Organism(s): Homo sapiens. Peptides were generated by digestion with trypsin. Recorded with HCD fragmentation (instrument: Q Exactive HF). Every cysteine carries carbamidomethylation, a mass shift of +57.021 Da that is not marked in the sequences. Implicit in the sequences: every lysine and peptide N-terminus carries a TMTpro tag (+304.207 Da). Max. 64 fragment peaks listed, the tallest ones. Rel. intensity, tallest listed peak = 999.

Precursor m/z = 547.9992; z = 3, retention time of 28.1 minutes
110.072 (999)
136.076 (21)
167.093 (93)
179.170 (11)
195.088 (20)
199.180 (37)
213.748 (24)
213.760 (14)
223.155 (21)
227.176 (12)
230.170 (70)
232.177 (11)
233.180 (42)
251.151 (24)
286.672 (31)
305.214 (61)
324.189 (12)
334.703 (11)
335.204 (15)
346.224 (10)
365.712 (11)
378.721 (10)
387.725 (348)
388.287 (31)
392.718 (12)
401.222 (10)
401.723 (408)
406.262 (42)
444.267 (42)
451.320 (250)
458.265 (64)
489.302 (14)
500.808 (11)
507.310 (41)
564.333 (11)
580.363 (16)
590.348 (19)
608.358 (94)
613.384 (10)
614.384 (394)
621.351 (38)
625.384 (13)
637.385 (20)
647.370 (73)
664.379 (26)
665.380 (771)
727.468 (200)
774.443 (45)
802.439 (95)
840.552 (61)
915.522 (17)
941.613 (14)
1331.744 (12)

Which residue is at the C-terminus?
Lysine (K).

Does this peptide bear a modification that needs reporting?
Nope.

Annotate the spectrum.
[(110.072, "H immonium"), (665.380, "b4"), (401.723, "b5^2"), (614.384, "y2"), (451.320, "y1"), (727.468, "y3"), (802.439, "b5"), (608.358, "b3"), (167.093, "int. GH-CO"), (647.370, "b4-H2O"), (458.265, "b6^2"), (305.214, "intact tag"), (840.552, "y4"), (774.443, "a5"), (406.262, "b1"), (507.310, "b2"), (199.180, "int. LI-CO"), (251.151, "int. HL"), (223.155, "int. HL-CO"), (136.076, "Y immonium"), (195.088, "int. GH"), (637.385, "a4"), (590.348, "b3-H2O"), (915.522, "b6"), (580.363, "a3"), (392.718, "b5-H2O^2"), (227.176, "int. LI")]

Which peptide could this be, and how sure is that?
TTTGHLIYK
Posterior probability: 99%
Other candidates: none in contention

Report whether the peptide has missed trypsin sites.
No site was missed.

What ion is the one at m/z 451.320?
Ion y1 is the peak at m/z 451.320: the last residue (K), charge 1+.

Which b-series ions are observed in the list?
b1, b2, b3, b4, b5 and b6.

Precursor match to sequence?
We calculate m/z 547.9988, so the error is +0.7 ppm.